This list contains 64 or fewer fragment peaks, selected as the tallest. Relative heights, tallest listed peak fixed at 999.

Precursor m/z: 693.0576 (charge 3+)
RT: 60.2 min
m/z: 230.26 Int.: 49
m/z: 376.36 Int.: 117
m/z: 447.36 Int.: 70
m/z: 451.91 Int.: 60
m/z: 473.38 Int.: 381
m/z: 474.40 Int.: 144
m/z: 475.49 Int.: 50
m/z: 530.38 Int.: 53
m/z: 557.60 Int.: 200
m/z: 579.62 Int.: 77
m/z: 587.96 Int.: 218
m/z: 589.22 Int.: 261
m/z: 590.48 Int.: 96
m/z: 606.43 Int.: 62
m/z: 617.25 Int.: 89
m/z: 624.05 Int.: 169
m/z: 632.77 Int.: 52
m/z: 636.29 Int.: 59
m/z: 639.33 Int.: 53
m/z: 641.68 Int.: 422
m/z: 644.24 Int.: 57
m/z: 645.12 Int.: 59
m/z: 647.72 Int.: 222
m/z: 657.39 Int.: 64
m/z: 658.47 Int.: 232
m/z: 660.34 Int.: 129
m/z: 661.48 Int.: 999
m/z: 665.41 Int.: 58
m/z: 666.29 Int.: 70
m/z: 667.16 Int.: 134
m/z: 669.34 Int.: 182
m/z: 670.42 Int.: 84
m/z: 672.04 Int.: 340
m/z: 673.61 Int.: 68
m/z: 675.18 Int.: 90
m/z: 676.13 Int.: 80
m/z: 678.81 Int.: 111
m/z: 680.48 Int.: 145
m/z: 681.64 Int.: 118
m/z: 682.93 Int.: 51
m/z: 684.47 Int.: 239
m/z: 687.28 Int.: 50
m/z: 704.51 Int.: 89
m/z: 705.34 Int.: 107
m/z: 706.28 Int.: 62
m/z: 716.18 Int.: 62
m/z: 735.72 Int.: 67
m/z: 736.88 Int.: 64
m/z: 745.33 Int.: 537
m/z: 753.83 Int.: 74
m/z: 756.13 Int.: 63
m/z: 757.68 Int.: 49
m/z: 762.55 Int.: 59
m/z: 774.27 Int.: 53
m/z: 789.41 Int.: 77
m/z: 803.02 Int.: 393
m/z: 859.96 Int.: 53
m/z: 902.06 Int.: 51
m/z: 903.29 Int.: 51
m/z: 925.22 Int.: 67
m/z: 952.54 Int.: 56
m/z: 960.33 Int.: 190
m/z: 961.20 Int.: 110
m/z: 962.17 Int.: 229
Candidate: [TMT6plex]-EDDGK[TMT6plex]GNFSPVPK[TMT6plex] - secure, 99%
Mods: a TMT 6/10/11-plex tag on the N-terminus, a TMT 6/10/11-plex tag on K5 and a TMT 6/10/11-plex tag on K13; Error: +2.4 ppm; Backbone bonds with an ion: 7 of 12; Source protein: Rab GTPase-activating protein 1-like (RABGAP1L, Q5R372); Residues: 284-296; Species: Homo sapiens; Precursor neutral mass: 2076.151 Da; Residues whose order the peaks leave open: G4-N7, P10-V11
Annotated peaks: {"y1": 376.36, "y2": 473.38, "b7²⁺": 587.96, "b3": 589.22, "b8²⁺": 661.48, "y4": 669.34, "y4 M+1": 670.42, "b9²⁺": 705.34, "y10²⁺": 745.33, "y12²⁺": 859.96}

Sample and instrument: The biological source of the sample is Homo sapiens. Recorded for this sample: run type: fraction series; material: hiPSC-derived pancreatic endocrine cells and adult pancreatic islets (mixed in TMT pool); extract: basic pH reversed-phase peptide fraction. For digestion, trypsin was used. These are CID spectra acquired on Orbitrap Fusion. Fragment m/z values are accurate only to about 0.5.